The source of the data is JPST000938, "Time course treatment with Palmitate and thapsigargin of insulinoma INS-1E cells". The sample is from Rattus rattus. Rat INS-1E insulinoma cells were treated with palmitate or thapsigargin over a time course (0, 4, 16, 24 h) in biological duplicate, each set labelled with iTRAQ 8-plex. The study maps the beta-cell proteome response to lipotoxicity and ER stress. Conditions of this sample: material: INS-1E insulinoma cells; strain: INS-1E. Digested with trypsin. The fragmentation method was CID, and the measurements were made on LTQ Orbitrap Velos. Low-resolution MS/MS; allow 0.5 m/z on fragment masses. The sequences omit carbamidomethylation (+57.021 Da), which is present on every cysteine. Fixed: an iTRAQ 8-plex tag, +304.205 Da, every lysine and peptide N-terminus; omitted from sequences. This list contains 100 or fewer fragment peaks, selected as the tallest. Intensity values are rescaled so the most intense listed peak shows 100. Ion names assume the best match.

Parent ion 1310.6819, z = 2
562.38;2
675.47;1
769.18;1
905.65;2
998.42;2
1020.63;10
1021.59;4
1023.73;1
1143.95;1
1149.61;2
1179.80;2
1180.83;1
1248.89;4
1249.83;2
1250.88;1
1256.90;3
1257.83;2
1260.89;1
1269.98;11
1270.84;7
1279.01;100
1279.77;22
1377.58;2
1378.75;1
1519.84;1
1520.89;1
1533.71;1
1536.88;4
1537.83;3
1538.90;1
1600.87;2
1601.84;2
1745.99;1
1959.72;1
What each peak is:
1600.87: y13
562.38: b3 +AGE
675.47: b4 +L
1020.63: b7 +TED
1149.61: b8 +E
1248.89: b9 +V
1377.58: b10 +E
1745.99: b13 +RVI
1021.59: b7+i
1249.83: b9+i
1378.75: b10+i
1601.84: y13+i
Possible identities:
* AGELTEDEVERVITIM[Oxidation]QNPR: 0.90
Mods: oxidation on M16
Chemical formula: C103[13C]7H186N31[15N]O39S
Theoretical neutral mass: 2619.3481 Da
Error: +0.4 ppm
Share of listed intensity explained: 16%
Order taken from the database: A1-E3, T5-D7, R11-I13, T14-R20